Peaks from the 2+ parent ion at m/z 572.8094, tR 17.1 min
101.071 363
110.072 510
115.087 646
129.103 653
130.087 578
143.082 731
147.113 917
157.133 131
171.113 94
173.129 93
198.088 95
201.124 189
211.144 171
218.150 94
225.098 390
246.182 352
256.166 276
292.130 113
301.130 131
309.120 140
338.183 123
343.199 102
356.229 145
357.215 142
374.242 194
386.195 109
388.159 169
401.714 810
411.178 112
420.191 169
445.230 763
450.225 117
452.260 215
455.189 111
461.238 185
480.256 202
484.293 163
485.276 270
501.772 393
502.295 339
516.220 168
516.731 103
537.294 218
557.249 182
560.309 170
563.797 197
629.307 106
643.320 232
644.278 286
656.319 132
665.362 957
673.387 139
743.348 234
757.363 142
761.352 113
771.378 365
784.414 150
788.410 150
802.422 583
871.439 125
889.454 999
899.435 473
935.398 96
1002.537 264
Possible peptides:
1. AALSHYQQVK | 0.99
Modified residues: none | Formula: C51H81N15O15 | Explained intensity: 82% | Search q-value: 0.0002 | Precursor neutral mass: 1143.604 Da | Stretches of unproven order: none
Ions assigned: y1+ (147.11), y2+ (246.18), y3+ (374.24), y4+ (502.30), y5+ (665.36), y6+ (802.42), y6++ (401.71), y7+ (889.45), y7++ (445.23), y8+ (1002.54), y8++ (501.77), y9++ (537.29), b2+ (143.08), b3+ (256.17), b4+ (343.20), b5+ (480.26), b6+ (643.32), b7+ (771.38), b7++ (386.20), b8+ (899.44), b8++ (450.23), y1-H2O+ (129.10), y1-NH3+ (130.09), y3-H2O+ (356.23), y3-NH3+ (357.22), y4-NH3+ (485.28), y7-H2O+ (871.44), a2+ (115.09), a5+ (452.26), LS-CO internal (173.13), LS internal (201.12), SH internal (225.10), YQ internal (292.13), HY internal (301.13), LSH internal (338.18), SHY internal (388.16), YQQ internal (420.19), SHYQ internal (516.22), HYQQ internal (557.25), Imm-Q (101.07), Imm-H (110.07)

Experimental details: Proteolytic enzyme: trypsin. Instrument for these spectra: Q Exactive.